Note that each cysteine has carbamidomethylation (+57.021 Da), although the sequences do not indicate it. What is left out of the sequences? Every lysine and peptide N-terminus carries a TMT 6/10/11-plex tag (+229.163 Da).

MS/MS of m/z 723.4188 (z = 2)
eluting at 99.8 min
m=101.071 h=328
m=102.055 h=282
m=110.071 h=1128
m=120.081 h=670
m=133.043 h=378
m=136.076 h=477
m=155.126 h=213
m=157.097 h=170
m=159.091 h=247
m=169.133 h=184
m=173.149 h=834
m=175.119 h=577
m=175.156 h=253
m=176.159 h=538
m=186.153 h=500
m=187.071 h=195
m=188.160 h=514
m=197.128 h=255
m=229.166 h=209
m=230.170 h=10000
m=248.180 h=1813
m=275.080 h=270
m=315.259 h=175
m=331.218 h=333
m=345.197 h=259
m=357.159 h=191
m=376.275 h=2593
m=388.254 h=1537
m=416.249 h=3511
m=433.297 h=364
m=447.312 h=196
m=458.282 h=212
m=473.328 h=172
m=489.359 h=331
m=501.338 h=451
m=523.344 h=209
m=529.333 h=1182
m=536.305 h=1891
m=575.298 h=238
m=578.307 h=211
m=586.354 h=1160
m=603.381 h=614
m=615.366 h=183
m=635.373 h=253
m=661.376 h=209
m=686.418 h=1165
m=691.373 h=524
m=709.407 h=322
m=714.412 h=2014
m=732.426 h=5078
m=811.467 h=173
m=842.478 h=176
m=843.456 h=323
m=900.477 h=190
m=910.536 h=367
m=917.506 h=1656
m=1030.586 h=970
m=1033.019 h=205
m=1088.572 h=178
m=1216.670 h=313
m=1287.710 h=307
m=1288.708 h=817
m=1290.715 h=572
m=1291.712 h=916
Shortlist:
1. WIGQPVCK 0.99
Elemental formula: C61[13C]8H110N14[15N]2O15S | Precursor mass error: -2.5 ppm | Matched intensity: 68% | Cleavages seen: 7 of 7 | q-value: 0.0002 | From protein: Complement factor H (Cfh, P06909) | Location: 1042-1049 | Order not shown by the fragments: none
Annotation:
101.071 → imm Q
133.043 → imm C(cam)
159.091 → imm W
169.133 → int. PV-CO
197.128 → int. PV
230.170 → tag ion
357.159 → int. PVC
376.275 → y(1)
388.254 → a(1)
416.249 → b(1)
501.338 → a(2)
529.333 → b(2)
536.305 → y(2)
586.354 → b(3)
635.373 → y(3)
686.418 → a(4)
714.412 → b(4)
732.426 → y(4)
811.467 → b(5)
843.456 → y(5)-NH3
900.477 → y(6)-NH3
910.536 → b(6)
917.506 → y(6)
1030.586 → y(7)

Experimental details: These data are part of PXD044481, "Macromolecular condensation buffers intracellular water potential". The biological source of the sample is Mus musculus. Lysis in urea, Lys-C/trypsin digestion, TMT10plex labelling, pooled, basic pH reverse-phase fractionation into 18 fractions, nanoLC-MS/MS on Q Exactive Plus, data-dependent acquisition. Experimental condition: material: primary lung fibroblasts; tmt channels: control, hypoosmotic, hyperosmotic, low temperature, high temperature (duplicates) mixed in one run. Proteolysis was carried out with trypsin. Which fragmentation method? HCD.